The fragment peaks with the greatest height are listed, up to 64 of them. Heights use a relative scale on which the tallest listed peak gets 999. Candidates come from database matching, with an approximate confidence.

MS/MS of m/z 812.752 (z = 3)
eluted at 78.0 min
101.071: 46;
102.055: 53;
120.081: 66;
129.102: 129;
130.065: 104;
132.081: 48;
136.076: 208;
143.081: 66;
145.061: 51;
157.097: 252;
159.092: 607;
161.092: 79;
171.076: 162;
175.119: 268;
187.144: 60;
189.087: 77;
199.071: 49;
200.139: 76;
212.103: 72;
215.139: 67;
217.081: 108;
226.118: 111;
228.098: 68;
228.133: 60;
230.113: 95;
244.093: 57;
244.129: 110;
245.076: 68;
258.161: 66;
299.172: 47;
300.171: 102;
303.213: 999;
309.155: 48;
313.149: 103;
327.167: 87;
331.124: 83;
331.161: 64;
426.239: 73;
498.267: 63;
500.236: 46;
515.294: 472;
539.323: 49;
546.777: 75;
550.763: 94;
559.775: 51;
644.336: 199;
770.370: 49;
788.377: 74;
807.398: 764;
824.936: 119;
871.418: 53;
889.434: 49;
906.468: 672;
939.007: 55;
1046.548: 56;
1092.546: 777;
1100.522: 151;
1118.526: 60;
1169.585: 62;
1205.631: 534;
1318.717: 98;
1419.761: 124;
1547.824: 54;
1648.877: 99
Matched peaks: 175.119 y1; 303.213 y2; 515.294 y4; 644.336 y5; 807.398 y6; 906.468 y7; 1092.546 y8; 546.777 y8^2+; 1205.631 y9; 1318.717 y10; 1419.761 y11; 1547.824 y12; 1648.877 y13; 824.936 y13^2+; 1046.548 y17^2+; 157.097 b2; 244.129 b3; 788.377 b8; 889.434 b9; 1118.526 b11; 498.267 y4-NH3; 226.118 b3-H2O; 327.167 b4-H2O; 770.370 b8-H2O; 871.418 b9-H2O; 1100.522 b11-H2O; 129.102 a2; 145.061 internal-GS; 161.092 internal-ST-CO; 171.076 internal-ST-H2O; 187.144 internal-IT-CO; 189.087 internal-ST; 199.071 internal-SE-H2O; 200.139 internal-NI-CO; 212.103 internal-TQ-H2O; 215.139 internal-IT; 217.081 internal-SE; 228.133 internal-NI; 230.113 internal-TQ; 244.093 internal-EN; 300.171 internal-LW; 313.149 internal-TQT-H2O; 331.124 internal-SEN; 331.161 internal-TQT; 101.071 imm Q; 102.055 imm E; 136.076 imm Y; 159.092 imm W
Peptide call: VGSTSENITQTILWVYEPDKR - secure
Bond coverage: 15 of 20; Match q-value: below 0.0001; Precursor neutral mass: 2435.234 Da; Stretches of unproven order: V1-G2, S5-I8, P18-D19

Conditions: The sample originates from Drosophila melanogaster. The peptides result from digestion with trypsin. Instrument used: Q Exactive. Fragmentation used: HCD.